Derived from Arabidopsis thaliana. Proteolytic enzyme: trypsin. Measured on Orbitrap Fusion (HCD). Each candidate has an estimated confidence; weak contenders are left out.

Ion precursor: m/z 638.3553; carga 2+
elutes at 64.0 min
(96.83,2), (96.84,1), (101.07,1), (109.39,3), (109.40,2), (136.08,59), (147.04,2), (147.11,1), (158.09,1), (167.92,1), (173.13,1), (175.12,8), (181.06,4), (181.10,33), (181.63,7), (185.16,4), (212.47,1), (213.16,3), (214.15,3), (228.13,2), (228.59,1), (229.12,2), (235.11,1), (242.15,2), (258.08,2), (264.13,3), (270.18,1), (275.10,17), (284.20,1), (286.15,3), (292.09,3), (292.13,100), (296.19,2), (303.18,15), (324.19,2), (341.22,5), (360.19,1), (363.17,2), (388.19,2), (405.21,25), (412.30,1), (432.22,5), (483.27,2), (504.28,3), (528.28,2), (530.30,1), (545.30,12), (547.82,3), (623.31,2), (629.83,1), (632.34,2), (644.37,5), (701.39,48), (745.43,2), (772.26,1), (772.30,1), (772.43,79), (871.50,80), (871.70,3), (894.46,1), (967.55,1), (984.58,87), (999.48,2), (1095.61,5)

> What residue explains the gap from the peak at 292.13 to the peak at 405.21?
The peaks are 113.08 apart, matching leucine or isoleucine (L/I) with residue mass 113.08.

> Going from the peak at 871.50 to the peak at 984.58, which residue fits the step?
A difference of 113.08 is observed; it matches leucine or isoleucine (L/I), residue mass 113.08.

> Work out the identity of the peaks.
175.12 y1 +R
303.18 y2 +Q
432.22 y3 +E
545.30 y4 +I
644.37 y5 +V
701.39 y6 +G
772.43 y7 +A
871.50 y8 +V
984.58 y9 +I
292.13 b2 +YQ
405.21 b3 +I
504.28 b4 +V
632.34 b6 +AG
158.09 y1-NH3
286.15 y2-NH3
528.28 y4-NH3
967.55 y9-NH3
1095.61 y10-NH3
547.82 y10-H2O^2
275.10 b2-NH3
388.19 b3-NH3
264.13 a2
185.16 int IV-CO
213.16 int IV
214.15 int QI-CO
228.13 int VAG
242.15 int QI
284.20 int IVA
341.22 int QIV
101.07 imm Q
136.08 imm Y

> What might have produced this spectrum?
YQIVAGVIEQR
ID confidence: firm

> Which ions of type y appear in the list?
y1, y2, y3, y4, y5, y6, y7, y8 and y9.

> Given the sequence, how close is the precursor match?
Calc. m/z 638.3564, error -1.8 ppm.

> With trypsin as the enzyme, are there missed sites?
None were missed.

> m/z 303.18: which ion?
The peak at m/z 303.18 belongs to y2, i.e. the last 2 residues (QR), charge 1+.